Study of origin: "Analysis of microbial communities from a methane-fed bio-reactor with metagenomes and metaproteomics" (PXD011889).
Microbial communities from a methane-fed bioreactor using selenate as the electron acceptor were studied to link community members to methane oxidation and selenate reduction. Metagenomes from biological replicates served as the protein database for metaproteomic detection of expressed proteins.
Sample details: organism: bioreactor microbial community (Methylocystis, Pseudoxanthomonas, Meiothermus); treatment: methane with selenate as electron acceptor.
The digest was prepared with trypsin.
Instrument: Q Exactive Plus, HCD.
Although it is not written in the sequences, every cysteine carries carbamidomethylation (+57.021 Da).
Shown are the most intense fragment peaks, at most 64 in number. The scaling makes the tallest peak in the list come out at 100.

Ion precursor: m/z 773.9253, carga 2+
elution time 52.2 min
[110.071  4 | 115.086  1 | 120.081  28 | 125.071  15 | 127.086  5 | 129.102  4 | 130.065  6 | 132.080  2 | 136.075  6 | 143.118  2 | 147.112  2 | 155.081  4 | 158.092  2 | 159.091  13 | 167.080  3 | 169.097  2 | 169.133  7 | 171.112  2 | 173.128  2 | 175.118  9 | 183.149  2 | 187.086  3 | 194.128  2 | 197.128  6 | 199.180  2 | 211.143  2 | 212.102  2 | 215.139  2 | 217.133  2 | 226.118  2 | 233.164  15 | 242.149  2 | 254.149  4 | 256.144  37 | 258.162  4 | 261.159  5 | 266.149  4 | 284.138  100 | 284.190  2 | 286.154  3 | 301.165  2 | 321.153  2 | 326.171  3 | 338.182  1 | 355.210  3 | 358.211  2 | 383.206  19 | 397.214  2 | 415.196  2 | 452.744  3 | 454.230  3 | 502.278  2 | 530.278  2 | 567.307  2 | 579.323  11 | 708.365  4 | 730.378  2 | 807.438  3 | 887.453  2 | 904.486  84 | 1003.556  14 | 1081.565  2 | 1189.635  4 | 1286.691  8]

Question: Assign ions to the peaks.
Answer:
175.118	y(1) +R
338.182	y(2) +Y
579.323	y(5) +AGI
708.365	y(6) +E
807.438	y(7) +V
904.486	y(8) +P
452.744	y(8)^2+
1003.556	y(9) +V
502.278	y(9)^2+
1189.635	y(10) +W
1286.691	y(11) +P
261.159	b(2) +FL
358.211	b(3) +P
158.092	y(1)-NH3
321.153	y(2)-NH3
887.453	y(8)-NH3
233.164	a(2)
143.118	int GI-CO
169.133	int VP-CO
171.112	int GI
183.149	int LP-CO
197.128	int VP
211.143	int LP
242.149	int AGI
256.144	int PW-CO
258.162	int WV-CO
284.138	int PW
286.154	int WV
326.171	int PVE
383.206	int PWV
454.230	int PVEAG
120.081	F immonium
136.075	Y immonium
159.091	W immonium

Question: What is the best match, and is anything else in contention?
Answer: FLPWVPVEAGIYR
Match confidence: firm